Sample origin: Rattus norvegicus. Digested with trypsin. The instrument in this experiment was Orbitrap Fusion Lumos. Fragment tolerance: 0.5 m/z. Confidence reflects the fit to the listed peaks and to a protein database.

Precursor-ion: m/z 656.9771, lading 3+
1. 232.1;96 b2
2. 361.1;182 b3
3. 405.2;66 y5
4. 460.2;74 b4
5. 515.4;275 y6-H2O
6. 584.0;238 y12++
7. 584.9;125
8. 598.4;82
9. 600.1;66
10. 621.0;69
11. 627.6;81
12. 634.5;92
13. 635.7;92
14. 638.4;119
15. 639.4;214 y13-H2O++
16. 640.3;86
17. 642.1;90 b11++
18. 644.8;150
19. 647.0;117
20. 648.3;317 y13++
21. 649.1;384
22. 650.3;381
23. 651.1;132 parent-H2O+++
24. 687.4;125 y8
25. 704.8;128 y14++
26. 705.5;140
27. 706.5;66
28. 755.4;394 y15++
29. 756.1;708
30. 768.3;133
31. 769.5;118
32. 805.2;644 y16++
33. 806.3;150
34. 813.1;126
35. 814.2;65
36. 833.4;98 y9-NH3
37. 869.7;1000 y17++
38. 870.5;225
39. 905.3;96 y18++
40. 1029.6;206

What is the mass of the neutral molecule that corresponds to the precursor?
1967.909 Da; that is (m/z − 1.00728) times 3.

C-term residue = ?
K, lysine.

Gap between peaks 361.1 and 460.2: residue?
The spacing of 99.1 matches valine (V), whose residue mass is 99.1.

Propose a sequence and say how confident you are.
C[+57.0215]AEVTLEGQMYPGKGGGSK
ID confidence: 0.99
Next best: none close

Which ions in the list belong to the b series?
b2, b3, b4 and b11.

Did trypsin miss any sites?
Yes, 1; the enzyme did not cut after K14.

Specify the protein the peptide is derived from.
LRP chaperone MESD (Mesd, Q5U2R7), residues 171 to 189; number of other genes with the same peptide: 1.